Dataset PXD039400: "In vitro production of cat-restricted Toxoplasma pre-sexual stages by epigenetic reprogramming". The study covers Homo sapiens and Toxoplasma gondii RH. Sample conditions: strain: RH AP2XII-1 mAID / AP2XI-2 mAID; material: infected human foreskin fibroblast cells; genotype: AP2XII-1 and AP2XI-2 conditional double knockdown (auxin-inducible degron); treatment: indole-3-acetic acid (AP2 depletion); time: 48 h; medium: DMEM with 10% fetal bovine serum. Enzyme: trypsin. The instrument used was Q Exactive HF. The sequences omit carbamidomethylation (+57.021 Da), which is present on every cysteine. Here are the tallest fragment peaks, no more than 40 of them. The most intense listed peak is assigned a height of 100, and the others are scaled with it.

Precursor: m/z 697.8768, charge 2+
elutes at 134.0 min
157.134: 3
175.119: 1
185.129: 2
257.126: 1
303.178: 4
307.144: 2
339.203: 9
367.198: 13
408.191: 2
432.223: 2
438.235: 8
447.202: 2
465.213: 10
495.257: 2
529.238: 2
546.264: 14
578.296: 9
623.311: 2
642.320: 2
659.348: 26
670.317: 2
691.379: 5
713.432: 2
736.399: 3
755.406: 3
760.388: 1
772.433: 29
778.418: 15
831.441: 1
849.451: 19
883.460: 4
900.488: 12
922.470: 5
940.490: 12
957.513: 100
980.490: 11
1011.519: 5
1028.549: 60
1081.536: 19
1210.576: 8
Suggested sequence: [Gln->pyro-Glu]-QAALAGQILNEQR (confidence 0.99)
Mods: cyclisation to pyroglutamate on the N-terminus; Calculated mass: 1393.7314 Da; Intensity explained: 73%; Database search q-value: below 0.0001; Source protein: Toxofilin (toxofilin, Q9NG25); Order taken from the database: Q1-L4
Annotation:
157.134: 3 ?
175.119: 1 y1
185.129: 2 ?
257.126: 1 AGQ internal
303.178: 4 y2
307.144: 2 ?
339.203: 9 a4
367.198: 13 b4
408.191: 2 ?
432.223: 2 y3
438.235: 8 b5
447.202: 2 ?
465.213: 10 ?
495.257: 2 b6
529.238: 2 y4-NH3
546.264: 14 y4
578.296: 9 ?
623.311: 2 b7
642.320: 2 y5-NH3
659.348: 26 y5
670.317: 2 ?
691.379: 5 ?
713.432: 2 ?
736.399: 3 b8
755.406: 3 y6-NH3
760.388: 1 ?
772.433: 29 y6
778.418: 15 ?
831.441: 1 ?
849.451: 19 ?
883.460: 4 y7-NH3
900.488: 12 y7
922.470: 5 ?
940.490: 12 y8-NH3
957.513: 100 y8
980.490: 11 ?
1011.519: 5 y9-NH3
1028.549: 60 y9
1081.536: 19 ?
1210.576: 8 ?
Further peaks fit a co-eluting peptide: ALETMASLIGTCK [z=2] - b2 185.129; y2 307.144; y3 408.191; y4 465.213; y5 578.296; y6 691.379; y7 778.418; y8 849.451; y9 980.490; y10 1081.536; y11 1210.576